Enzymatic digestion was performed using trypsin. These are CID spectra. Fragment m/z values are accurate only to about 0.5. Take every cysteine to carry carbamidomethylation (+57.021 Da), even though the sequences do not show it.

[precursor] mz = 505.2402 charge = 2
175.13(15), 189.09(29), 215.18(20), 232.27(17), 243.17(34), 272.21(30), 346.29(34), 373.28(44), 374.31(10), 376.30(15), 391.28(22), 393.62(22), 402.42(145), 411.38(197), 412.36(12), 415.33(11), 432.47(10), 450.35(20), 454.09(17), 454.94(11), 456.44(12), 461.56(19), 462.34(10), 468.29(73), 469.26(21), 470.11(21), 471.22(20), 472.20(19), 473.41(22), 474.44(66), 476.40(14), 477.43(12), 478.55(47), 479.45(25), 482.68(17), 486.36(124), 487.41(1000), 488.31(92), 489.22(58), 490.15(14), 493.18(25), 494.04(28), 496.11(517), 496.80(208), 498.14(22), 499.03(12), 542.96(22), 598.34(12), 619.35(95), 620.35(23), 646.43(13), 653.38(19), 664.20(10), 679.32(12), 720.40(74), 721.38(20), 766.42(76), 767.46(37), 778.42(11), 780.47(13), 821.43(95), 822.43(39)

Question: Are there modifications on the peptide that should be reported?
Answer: No.

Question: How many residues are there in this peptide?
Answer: It has 9 residues.

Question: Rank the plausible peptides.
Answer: STTTLCNGR
P(correct): 99%
Could also be: -

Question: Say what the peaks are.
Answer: b2+ 189.09; y2-NH3+ 215.18; b3-H2O+ 272.21; y3+ 346.29; b4-H2O+ 373.28; b4-H2O+ isotope 374.31; b4+ 391.28; y7-H2O++ 402.42; y7++ 411.38; b5-H2O+ 486.36; precursor-H2O++ 496.11; y5+ 619.35; y5+ isotope 620.35; y6+ 720.40; y6+ isotope 721.38; y7+ 821.43; y7+ isotope 822.43

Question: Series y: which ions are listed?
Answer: y3, y5, y6 and y7.